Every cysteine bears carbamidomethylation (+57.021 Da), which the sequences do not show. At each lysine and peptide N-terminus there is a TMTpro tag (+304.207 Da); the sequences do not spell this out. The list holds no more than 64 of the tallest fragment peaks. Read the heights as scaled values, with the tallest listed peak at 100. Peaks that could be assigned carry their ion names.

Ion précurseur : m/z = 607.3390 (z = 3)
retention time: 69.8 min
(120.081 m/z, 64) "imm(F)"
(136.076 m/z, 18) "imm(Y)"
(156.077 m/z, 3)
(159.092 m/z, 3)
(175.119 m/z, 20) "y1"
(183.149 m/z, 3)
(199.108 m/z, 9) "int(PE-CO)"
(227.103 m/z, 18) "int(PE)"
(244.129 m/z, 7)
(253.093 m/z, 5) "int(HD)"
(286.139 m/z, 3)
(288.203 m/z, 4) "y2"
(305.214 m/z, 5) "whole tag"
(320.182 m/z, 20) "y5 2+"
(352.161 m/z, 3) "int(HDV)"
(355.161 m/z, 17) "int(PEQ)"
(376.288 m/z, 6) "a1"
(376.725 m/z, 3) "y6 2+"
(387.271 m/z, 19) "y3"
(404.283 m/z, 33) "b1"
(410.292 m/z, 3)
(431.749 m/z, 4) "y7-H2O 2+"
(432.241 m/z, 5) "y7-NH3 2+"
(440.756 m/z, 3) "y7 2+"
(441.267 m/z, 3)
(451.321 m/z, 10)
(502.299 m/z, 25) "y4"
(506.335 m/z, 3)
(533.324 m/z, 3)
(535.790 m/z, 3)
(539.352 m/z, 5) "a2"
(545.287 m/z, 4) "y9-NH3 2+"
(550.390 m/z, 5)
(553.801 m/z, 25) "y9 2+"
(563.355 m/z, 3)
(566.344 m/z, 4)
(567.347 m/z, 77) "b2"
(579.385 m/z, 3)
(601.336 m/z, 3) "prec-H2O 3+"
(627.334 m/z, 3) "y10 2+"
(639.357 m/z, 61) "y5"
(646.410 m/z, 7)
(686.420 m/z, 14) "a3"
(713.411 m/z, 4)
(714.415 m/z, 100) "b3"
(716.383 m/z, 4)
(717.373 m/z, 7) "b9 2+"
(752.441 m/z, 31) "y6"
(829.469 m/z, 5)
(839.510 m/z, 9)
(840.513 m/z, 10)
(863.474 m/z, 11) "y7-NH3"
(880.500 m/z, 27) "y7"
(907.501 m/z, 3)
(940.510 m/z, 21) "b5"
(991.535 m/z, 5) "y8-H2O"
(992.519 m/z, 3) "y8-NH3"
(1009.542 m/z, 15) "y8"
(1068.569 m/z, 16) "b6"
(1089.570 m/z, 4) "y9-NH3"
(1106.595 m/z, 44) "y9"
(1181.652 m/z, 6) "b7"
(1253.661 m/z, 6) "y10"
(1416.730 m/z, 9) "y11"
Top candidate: VYFPEQIHDVIR
Certainty: very strong
Elemental formula: C79[13C]7H131N19[15N]2O22
Mass error: -0.1 ppm
Backbone bonds with an ion: 11 of 11
Protein match: Neutral cholesterol ester hydrolase 1 (Nceh1, Q8BLF1)
Position in protein: 153-164
Protein's organism: Mus musculus
Precursor neutral mass: 1818.995 Da
Order not fixed by the main ion series: none

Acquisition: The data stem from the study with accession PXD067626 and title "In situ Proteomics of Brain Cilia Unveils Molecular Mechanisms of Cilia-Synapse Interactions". The sample was prepared from Mus musculus. Conditions of this sample: extract: streptavidin-enriched biotinylated proteins; fraction: fraction 7. The proteins had been digested by trypsin. Fragmentation used: HCD.